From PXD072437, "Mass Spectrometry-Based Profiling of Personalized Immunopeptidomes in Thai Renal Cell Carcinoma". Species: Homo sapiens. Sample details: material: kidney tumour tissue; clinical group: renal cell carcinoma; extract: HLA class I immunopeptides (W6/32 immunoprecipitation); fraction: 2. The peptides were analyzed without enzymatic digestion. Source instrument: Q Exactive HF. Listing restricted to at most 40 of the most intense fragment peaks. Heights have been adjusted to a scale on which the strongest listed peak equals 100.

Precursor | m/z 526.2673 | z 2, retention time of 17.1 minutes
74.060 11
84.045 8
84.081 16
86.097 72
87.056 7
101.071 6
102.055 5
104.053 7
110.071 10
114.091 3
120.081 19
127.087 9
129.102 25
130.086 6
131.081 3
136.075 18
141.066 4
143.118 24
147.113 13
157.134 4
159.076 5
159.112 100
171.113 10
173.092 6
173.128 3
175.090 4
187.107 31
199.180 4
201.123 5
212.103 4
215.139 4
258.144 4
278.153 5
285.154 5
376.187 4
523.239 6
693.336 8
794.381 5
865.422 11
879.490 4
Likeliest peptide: SVATGLNMMK (very high)
Modifications: none
Chemical formula: C43H78N12O14S2
Calculated monoisotopic mass: 1050.5202 Da
Share of listed intensity explained: 77%
Backbone bonds with an ion: 6 of 9
From protein: BAR/IMD domain-containing adapter protein 2-like 1 (BAIAP2L1, Q9UHR4)
Protein positions: 331-340
Taxon: Homo sapiens
Order taken from the database: S1-V2, G5-L6, N7-M8
Fragment annotation: 147.113 y1, 278.153 y2, 523.239 y4, 693.336 y6, 794.381 y7, 865.422 y8, 187.107 b2, 258.144 b3, 129.102 y1-18, 130.086 y1-17, 159.112 a2, 131.081 int. TG-28, 141.066 int. TG-18, 143.118 int. VA-28, 159.076 int. TG, 171.113 int. VA, 173.092 int. AT, 285.154 int. GLN, 74.060 Imm-T, 84.081 Imm-K-17, 86.097 Imm-L/I, 87.056 Imm-N, 104.053 Imm-M